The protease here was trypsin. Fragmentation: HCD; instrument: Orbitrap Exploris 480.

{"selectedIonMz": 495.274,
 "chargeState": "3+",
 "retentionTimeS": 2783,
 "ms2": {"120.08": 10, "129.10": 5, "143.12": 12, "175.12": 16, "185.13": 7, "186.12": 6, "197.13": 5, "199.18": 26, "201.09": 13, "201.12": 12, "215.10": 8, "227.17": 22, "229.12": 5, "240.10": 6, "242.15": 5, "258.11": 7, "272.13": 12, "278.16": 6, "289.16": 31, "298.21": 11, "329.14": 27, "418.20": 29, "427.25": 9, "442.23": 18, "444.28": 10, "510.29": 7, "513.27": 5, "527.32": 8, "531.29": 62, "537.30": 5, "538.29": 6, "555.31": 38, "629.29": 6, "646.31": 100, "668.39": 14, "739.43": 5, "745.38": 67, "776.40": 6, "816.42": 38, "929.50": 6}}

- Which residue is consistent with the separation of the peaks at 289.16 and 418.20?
  The gap is 129.04, which matches glutamate (E), residue mass 129.04.

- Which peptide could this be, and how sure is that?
  * LLAEQIAVDLENR 99%

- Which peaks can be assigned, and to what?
  175.12: y1; 185.13: internal-LA; 199.18: a2; 201.09: internal-AE; 201.12: internal-DL-CO; 215.10: internal-VD; 227.17: b2; 229.12: internal-DL; 240.10: internal-EQ-H2O; 242.15: internal-QI; 258.11: internal-EQ; 272.13: y2-NH3; 289.16: y2; 298.21: b3; 329.14: internal-AEQ; 418.20: y3; 427.25: b4; 442.23: internal-LAEQ; 527.32: a5; 531.29: y4; 537.30: b5-H2O; 555.31: b5; 629.29: y5-NH3; 646.31: y5; 668.39: b6; 739.43: b7; 745.38: y6; 816.42: y7; 929.50: y8

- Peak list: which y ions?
  y1, y2, y3, y4, y5, y6, y7 and y8.

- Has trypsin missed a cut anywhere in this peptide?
  The peptide contains none.

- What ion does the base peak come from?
  m/z 646.31 represents y5, namely the last 5 residues (DLENR), charge 1+.

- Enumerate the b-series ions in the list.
  b2, b3, b4, b5, b6 and b7.